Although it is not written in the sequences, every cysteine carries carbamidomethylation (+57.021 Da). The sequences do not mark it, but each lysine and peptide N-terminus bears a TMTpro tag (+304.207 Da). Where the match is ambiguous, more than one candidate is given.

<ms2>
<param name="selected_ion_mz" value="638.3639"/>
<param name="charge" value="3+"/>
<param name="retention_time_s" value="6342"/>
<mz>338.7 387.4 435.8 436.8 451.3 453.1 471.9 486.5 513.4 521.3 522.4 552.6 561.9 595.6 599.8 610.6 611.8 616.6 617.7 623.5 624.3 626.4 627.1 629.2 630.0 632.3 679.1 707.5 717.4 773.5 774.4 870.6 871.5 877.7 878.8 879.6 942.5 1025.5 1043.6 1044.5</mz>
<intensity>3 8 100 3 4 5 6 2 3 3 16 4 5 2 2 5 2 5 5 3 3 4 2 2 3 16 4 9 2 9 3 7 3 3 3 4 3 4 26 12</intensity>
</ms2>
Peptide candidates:
1. YVGFGNTPPPQK - 0.99
Modified residues: only the fixed ones | Chemical formula: C77[13C]14H139N17[15N]4O23 | Bond coverage: 5 of 11 | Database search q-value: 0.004 | Species: Homo sapiens | Measured neutral mass: 1912.070 Da | Order taken from the database: Y1-G3, F4-N6, P9-Q11
Fragment matches:
y5^2	435.8
y1	451.3
b6^2	471.9
y6^2	486.5
b7^2	522.4
b3	624.3
parent-H2O^3	632.3
y4	773.5
y4 13C	774.4
y5	870.6
y5 13C	871.5
b6	942.5
b7-H2O	1025.5
b7	1043.6
b7 13C	1044.5

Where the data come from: Biological source: Homo sapiens. Protease used: trypsin. The fragmentation method was CID, and the measurements were made on Orbitrap Fusion. The fragment scans are low resolution (about ±0.5 m/z).